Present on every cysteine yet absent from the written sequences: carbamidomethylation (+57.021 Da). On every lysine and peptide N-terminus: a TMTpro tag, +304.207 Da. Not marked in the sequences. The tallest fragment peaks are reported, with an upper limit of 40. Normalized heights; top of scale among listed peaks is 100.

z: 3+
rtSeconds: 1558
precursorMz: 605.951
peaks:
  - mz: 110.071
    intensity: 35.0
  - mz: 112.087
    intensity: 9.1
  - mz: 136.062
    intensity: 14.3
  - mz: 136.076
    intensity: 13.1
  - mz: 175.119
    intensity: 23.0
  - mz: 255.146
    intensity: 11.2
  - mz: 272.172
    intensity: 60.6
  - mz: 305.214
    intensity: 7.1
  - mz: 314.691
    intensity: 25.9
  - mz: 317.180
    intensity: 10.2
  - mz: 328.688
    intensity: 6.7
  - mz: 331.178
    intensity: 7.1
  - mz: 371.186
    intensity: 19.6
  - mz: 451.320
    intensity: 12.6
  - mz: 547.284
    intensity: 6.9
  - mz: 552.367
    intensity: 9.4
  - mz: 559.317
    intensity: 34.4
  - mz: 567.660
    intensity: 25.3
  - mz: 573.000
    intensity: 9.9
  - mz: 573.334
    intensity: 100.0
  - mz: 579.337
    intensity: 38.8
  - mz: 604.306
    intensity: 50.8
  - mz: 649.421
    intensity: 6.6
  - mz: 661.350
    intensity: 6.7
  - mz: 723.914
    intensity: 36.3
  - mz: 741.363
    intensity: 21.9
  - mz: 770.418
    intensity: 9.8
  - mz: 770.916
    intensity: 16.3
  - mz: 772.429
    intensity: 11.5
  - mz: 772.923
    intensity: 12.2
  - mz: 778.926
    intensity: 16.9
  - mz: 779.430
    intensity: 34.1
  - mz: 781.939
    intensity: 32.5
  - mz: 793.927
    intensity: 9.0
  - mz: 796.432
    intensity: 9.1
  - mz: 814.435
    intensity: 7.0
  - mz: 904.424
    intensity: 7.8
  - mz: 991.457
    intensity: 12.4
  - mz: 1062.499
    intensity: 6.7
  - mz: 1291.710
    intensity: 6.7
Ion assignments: y1 at 175.119, y2 at 272.172, y5 at 547.284, y6 at 604.306, y7 at 741.363, y7++ at 371.186, y8 at 904.424, y9 at 991.457, y10 at 1062.499, y2-NH3 at 255.146, b4-H3PO4 at 559.317, b7-H3PO4 at 814.435, imm(H) at 110.071, imm(R-NH3) at 112.087, imm(Y) at 136.076, tag ion at 305.214
Proposed sequence: AGGS[Phospho]PASYHGSTSPR
Estimated confidence: firm, 99%
Molecular formula: C67[13C]7H116N21[15N]2O28P
Theoretical neutral mass: 1814.8273 Da
Backbone bonds with an ion: 8 of 14
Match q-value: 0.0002
Order not shown by the fragments: A1-P5, S11-S13

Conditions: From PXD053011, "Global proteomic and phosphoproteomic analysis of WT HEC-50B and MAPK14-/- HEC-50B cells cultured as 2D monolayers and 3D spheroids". Sample: Homo sapiens. The proteins were cleaved with trypsin. Which instrument and fragmentation? Orbitrap Exploris 480 and HCD.